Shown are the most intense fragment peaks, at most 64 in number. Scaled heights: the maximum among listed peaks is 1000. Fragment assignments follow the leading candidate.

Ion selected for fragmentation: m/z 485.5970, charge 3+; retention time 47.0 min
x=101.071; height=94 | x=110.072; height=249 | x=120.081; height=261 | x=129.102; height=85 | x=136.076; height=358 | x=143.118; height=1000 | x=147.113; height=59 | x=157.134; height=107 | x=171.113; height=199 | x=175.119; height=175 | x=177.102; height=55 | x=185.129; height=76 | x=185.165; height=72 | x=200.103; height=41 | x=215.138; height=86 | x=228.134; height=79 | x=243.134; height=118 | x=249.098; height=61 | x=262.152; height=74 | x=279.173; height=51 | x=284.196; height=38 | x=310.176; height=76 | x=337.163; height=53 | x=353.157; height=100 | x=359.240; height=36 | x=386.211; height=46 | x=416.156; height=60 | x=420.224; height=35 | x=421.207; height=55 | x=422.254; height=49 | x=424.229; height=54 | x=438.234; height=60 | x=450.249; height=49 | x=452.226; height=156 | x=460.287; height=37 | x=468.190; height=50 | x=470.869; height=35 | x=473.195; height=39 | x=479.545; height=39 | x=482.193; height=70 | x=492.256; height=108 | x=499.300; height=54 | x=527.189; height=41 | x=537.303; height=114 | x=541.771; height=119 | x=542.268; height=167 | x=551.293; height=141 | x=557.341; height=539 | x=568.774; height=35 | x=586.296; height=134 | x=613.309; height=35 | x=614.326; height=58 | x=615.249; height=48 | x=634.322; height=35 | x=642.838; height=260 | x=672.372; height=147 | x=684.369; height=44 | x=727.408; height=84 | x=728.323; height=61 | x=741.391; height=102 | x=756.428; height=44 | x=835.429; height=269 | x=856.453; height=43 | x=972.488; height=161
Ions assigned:
y1	175.119
y3	359.240
y4	460.287
y5	557.341
y5++	279.173
y6	672.372
y7	835.429
y8	972.488
y10++	586.296
y11++	642.838
b2	171.113
b3	284.196
y9-H2O++	541.771
y9-NH3++	542.268
y11-NH3++	634.322
a2	143.118
LA-CO internal	157.134
LA internal	185.129
AQ internal	200.103
AQH internal	337.163
HYD internal	416.156
LAQH internal	450.249
Imm-Q	101.071
Imm-H	110.072
Imm-Y	136.076
First choice: GILAQHYDPTALR (99%)
Modifications: none
Elemental formula: C65H103N19O19
Mass error: +1.0 ppm
Bond coverage: 9 of 12
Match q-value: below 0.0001
Source protein: Transcriptional regulator, TetR family (Pden_4645, A1BB12)
Location: 131-143
Observed mass: 1453.769 Da
Probably mixed in: SGAHVVYGFVQYK/3 at m/z 485.58, with y1 147.113, y2 310.176, b4 353.157, y3 438.234, b5 452.226, y4 537.303, b6 551.293, y5 684.369, y6 741.391

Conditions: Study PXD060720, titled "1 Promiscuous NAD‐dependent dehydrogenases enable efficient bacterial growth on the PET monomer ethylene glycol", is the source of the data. Organism of origin: Paracoccus denitrificans SD1. The digestion used trypsin. Instrument and fragmentation method: Orbitrap Exploris 480, HCD.